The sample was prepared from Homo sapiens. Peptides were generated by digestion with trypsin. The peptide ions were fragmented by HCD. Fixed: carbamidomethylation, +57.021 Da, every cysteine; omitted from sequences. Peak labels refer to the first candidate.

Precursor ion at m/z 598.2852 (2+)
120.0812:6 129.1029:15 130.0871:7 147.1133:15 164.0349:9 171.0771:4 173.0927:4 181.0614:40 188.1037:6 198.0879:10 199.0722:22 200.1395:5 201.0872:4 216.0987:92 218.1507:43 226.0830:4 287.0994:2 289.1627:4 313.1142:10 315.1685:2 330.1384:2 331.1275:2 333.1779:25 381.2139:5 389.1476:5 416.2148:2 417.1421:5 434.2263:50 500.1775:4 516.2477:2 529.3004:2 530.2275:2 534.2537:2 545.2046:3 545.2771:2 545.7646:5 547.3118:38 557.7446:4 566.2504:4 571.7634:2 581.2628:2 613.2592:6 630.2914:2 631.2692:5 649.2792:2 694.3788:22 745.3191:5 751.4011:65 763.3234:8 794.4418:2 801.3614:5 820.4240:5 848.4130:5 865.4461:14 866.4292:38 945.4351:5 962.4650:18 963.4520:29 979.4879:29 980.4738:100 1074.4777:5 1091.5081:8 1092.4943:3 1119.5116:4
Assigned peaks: {"y1": 147.1133, "y2": 218.1507, "y3": 333.1779, "y4": 434.2263, "y5": 547.3118, "y6": 694.3788, "y7": 751.4011, "y8": 866.4292, "y9": 980.4738, "b2": 216.0987, "b3": 330.1384, "y1-H2O": 129.1029, "y1-NH3": 130.0871, "y2-H2O": 200.1395, "y3-H2O": 315.1685, "y4-H2O": 416.2148, "y5-H2O": 529.3004, "y8-H2O": 848.4130, "y9-H2O": 962.4650, "y9-NH3": 963.4520, "y10-NH3": 1091.5081, "y10-H2O++": 545.7646, "b2-H2O": 198.0879, "b2-NH3": 199.0722, "b3-NH3": 313.1142, "b7-NH3": 745.3191, "a2": 188.1037, "int. NN(+0.98)G": 287.0994, "imm(F)": 120.0812}
Possible identities:
1. SQNN(+0.98)GFLTDAK [75%]
2. SQN(+0.98)NGFLTDAK [25%]
The fragments leave the site open.
Protein match: Inhibitory synaptic factor 2A (INSYN2A, Q6ZSG2); Location: 138-148